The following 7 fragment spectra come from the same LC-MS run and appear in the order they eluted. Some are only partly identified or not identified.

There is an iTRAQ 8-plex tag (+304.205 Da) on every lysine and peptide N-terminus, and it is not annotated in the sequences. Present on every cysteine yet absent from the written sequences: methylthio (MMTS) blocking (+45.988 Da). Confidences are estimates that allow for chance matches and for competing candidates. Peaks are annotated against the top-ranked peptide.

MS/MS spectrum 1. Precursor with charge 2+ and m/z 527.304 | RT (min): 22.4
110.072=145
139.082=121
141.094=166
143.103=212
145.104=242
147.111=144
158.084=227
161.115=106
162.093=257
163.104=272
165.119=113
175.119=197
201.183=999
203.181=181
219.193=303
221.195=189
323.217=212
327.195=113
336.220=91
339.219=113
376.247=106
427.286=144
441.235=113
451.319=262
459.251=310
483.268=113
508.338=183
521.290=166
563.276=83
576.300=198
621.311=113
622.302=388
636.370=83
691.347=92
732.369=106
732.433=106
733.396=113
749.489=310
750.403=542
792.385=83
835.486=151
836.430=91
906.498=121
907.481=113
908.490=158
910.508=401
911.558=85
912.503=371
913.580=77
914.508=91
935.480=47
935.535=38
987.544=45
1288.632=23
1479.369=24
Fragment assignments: -
Likeliest peptide: not identified

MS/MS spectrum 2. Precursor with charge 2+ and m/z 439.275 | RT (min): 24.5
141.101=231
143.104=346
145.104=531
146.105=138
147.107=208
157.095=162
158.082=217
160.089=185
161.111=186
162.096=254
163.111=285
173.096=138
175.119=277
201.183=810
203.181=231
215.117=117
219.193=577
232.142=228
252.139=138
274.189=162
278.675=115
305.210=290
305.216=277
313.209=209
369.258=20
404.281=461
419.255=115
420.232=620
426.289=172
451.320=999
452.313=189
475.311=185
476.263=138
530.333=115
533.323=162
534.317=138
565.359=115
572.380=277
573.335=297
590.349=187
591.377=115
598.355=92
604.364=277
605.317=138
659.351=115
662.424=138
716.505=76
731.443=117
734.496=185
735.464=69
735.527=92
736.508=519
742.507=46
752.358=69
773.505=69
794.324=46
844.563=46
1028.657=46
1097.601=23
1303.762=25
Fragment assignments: -
Likeliest peptide: not identified

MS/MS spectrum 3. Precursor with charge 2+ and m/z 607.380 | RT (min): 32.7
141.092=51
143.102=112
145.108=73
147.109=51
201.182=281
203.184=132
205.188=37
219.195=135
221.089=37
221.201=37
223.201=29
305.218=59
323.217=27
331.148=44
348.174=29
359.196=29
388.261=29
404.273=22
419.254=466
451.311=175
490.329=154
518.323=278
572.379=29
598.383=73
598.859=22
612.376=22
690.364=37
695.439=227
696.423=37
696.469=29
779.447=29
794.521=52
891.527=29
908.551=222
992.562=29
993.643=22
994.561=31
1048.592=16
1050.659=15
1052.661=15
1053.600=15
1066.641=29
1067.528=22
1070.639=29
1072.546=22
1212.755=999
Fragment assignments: -
Likeliest peptide: no confident match

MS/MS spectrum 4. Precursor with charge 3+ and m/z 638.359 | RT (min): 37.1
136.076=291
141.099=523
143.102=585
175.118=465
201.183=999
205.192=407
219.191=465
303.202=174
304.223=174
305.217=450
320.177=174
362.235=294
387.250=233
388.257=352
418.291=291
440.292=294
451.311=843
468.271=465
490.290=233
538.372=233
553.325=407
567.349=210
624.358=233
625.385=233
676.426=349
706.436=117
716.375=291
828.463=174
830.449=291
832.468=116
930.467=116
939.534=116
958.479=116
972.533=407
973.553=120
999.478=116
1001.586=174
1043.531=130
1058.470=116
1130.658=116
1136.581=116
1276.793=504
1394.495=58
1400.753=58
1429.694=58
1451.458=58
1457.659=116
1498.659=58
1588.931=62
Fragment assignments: y1 +K at 451.311; y3 +PQ at 676.426; y4^2+ +P at 387.250; b1 +Y at 468.271; b2 +V at 567.349; b3 +G at 624.358; b5 +FG at 828.463; b7 +NT at 1043.531; immonium Y at 136.076
Likeliest peptide: YVGFGNTPPPQK
Reliability: high, 85%

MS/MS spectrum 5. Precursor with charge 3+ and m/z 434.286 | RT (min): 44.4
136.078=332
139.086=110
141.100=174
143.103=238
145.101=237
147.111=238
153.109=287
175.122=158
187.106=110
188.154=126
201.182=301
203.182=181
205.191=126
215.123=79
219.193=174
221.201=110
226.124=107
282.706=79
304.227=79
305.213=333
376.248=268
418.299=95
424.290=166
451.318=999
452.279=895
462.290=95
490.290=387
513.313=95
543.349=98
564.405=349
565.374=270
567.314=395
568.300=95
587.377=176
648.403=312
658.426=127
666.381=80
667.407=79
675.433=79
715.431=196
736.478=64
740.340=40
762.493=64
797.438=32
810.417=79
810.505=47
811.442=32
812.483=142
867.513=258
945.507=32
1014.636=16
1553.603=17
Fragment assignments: -
Likeliest peptide: none found

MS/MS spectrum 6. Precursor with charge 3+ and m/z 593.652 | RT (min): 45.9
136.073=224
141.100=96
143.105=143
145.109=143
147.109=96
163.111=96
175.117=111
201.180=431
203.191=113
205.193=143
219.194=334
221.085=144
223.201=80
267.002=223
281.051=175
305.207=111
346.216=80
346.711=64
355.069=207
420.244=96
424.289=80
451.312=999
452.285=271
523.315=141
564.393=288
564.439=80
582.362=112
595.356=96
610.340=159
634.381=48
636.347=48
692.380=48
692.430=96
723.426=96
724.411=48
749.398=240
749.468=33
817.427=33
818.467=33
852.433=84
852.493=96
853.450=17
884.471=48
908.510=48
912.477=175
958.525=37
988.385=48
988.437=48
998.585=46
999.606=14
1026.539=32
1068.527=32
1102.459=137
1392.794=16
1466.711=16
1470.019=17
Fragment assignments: y1 +K at 451.312; y2 +I at 564.393; b1 +F at 452.285; b2 +A at 523.315; b3 +S at 610.340; b8 at 1102.459; a1 at 424.289; a3 at 582.362; tag ion at 305.207
Likeliest peptide: FASGGCDNLIK
Reliability: moderate, 70%

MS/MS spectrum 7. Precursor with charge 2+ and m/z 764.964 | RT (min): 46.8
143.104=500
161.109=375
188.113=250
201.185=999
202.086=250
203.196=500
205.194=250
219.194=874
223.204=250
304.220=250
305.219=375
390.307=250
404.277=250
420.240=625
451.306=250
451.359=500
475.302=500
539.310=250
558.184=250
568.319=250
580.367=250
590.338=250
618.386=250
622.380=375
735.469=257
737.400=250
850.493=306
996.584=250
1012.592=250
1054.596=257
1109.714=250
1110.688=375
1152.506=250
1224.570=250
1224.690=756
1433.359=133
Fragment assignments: y6 at 996.584; b1 +D at 420.240; b3 +IG at 590.338; b4 +F at 737.400; b5 +I at 850.493
Likeliest peptide: DIGFIKLD
Reliability: moderate, 80%

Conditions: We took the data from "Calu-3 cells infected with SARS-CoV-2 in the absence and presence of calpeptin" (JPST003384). The sample under study is from Homo sapiens. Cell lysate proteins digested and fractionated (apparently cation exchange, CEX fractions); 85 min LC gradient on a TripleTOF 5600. enzyme=trypsin. The instrument was TripleTOF 5600.